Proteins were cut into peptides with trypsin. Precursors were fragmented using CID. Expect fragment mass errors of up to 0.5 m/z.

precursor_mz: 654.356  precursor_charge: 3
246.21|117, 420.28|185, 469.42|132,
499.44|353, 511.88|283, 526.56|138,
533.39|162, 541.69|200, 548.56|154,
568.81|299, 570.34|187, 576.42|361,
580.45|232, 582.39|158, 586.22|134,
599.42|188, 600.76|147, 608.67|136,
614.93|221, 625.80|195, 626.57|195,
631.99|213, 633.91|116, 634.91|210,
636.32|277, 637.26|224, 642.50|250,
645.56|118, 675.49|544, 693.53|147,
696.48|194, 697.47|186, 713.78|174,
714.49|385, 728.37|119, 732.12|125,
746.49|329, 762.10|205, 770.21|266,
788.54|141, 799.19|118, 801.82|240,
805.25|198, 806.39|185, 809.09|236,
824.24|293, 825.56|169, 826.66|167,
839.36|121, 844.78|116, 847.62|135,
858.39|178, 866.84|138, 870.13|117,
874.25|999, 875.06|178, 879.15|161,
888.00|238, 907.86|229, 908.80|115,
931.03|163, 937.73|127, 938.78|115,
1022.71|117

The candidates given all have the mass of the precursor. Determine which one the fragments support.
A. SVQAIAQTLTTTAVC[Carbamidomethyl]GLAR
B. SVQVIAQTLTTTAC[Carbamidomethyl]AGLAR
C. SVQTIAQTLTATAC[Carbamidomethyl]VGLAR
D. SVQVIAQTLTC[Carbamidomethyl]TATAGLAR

SVQAIAQTLTTTAVC[Carbamidomethyl]GLAR, candidate A. The number of matched b and y ions is 15 for A, 4 for B, 9 for C and 4 for D.

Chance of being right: 99%
Explained peaks: y2 246.21, b5 499.44, b6 570.34, y5 576.42, b12²⁺ 608.67, y6 675.49, b14²⁺ 693.53, y13²⁺ 696.48, y14²⁺ 732.12, y7 746.49, y15²⁺ 788.54, y16²⁺ 824.24, y8 847.62, y17²⁺ 888.00, y18²⁺ 937.73